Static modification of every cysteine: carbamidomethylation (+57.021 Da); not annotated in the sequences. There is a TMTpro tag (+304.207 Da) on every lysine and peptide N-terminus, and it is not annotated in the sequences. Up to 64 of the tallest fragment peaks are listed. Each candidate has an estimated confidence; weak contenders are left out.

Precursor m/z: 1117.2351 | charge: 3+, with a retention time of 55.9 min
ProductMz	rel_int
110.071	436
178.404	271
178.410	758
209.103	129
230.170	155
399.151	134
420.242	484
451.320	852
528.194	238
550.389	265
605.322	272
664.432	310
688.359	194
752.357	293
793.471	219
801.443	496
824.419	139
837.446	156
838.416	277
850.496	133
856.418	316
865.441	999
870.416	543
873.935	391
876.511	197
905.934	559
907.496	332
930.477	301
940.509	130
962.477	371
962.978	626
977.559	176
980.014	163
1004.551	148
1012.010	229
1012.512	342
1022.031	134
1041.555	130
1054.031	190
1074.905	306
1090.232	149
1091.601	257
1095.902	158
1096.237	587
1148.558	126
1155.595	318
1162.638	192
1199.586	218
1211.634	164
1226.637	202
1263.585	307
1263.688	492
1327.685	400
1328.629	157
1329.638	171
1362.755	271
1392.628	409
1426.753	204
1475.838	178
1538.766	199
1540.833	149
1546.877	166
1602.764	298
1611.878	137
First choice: DGQM[+15.9949]LPGEDEPLHALVTANTM[+15.9949]ENVK 0.99
Mods: oxidation on M4 and oxidation on M21
Intensity explained: 70%
Bonds covered: 20 of 24
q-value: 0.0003
Order taken from the database: G2-Q3, P6-E8, P11-L12
Peak identities:
| m/z | ion |
|---|---|
| 865.441 | b5 |
| 451.320 | y1 |
| 1096.237 | precursor-64^3 13C |
| 905.934 | b14^2 |
| 870.416 | b13^2 |
| 801.443 | b5-64 |
| 1263.688 | y9-64 |
| 420.242 | b1 |
| 110.071 | imm. H |
| 1392.628 | b10 |
| 1327.685 | y9 |
| 1012.512 | b16^2 13C |
| 1155.595 | y7 |
| 664.432 | y3 |
| 1263.585 | b9 |
| 1602.764 | b12 |
| 752.357 | b4 |
| 605.322 | b3 |
| 1362.755 | y10-64 |
| 550.389 | y2 |
| 1091.601 | y7-64 |
| 528.194 | int PGEDE |
| 1012.010 | b16^2 |
| 793.471 | y4 |
| 1199.586 | b9-64 |
| 1426.753 | y10 |
| 1226.637 | y8 |
| 1538.766 | b12-64 |
| 876.511 | y5-64 |
| 688.359 | b4-64 |
| 1162.638 | y8-64 |
| 1475.838 | y11-64 |
| 977.559 | y6-64 |
| 1329.638 | b10-64 13C |
| 1546.877 | y12-64 |
| 1095.902 | precursor-64^3 |
| 1328.629 | b10-64 |
| 837.446 | a5 |
| 399.151 | int PGED |
| 1041.555 | y6 |
| 940.509 | y5 |
| 209.103 | int HA |
| 1148.558 | b8 |

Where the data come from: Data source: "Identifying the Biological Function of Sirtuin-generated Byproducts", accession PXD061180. Biological source: Homo sapiens. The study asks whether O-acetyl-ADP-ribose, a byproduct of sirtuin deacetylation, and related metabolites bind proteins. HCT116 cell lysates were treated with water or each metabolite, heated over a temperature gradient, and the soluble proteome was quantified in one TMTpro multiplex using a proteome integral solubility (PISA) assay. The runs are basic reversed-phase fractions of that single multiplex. Experimental condition: strain: HCT116; material: cell lysate; extract: soluble fraction after 48-58 °C heat gradient; multiplexed treatments: water control, O-acetyl-ADP-ribose, ADP-ribose, nicotinamide, NAD, AMP (1 mM each). The proteins were cleaved with trypsin. Mass spectrometer Orbitrap Fusion Lumos, fragmentation HCD.